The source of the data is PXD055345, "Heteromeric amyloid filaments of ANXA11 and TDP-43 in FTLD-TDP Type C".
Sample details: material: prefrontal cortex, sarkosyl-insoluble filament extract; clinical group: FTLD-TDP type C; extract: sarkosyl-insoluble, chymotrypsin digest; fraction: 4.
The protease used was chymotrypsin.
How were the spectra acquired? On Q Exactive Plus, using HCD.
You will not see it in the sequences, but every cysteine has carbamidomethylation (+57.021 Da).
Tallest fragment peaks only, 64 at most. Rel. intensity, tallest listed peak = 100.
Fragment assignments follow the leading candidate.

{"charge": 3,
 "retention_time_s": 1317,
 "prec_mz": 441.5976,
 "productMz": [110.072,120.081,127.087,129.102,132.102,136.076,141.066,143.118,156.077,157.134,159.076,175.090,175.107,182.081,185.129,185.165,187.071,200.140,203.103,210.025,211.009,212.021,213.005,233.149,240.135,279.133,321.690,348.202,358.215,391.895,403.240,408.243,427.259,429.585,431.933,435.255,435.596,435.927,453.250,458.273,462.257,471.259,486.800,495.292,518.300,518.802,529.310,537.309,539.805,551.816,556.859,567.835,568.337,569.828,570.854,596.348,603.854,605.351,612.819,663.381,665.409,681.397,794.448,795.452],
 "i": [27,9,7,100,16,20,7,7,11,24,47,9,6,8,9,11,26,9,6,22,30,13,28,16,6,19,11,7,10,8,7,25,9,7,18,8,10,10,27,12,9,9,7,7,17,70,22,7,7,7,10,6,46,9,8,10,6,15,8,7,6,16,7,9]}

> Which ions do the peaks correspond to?
y_1 +I 132.102; y_2 +T 233.149; y_4 +HT 471.259; y_6 +PI 681.397; y_10++ 569.828; y_11++ +A 605.351; b_2 +LA 185.129; b_4 +KN 427.259; b_9++ 495.292; b_11++ +TT 596.348; y_4-H2O 453.250; y_6-H2O 663.381; b_10-NH3++ 537.309; a_2 157.134; parent-H2O+++ 435.596; parent-NH3+++ 435.927; internal PIH 348.202; internal KNSK 458.273; imm. H 110.072

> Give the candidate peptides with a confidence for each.
LAKNSKPIHTTI
Chance of being right: 0.99
Could also be: none in contention